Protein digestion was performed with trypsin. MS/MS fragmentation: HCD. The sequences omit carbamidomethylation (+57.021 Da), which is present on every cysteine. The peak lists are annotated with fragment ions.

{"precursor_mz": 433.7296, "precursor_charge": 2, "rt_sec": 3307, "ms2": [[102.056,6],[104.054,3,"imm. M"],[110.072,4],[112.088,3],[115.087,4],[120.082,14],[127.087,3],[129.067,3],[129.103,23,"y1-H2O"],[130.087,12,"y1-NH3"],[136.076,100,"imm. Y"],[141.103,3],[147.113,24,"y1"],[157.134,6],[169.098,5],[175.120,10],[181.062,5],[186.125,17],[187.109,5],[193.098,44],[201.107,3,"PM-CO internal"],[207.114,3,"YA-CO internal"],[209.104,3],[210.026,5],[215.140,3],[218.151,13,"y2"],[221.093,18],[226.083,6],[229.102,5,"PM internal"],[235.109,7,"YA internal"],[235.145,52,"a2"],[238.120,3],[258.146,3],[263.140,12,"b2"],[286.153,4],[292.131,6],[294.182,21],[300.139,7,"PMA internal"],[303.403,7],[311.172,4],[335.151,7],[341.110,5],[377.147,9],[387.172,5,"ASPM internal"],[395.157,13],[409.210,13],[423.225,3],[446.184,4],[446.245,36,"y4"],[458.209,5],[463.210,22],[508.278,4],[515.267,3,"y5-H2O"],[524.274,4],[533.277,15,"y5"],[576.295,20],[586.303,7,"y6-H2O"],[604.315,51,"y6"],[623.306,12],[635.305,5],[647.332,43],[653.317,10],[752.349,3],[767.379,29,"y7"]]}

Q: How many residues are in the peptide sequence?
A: It has 8 residues.

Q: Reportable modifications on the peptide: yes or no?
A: No modifications to list.

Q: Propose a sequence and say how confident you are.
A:
1. VYASPMAK 0.99

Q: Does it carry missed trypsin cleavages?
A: Count: 0.

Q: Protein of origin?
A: dihydrolipoyllysine-residue acetyltransferase (Dlat, Q9VM14), residues 225 to 232.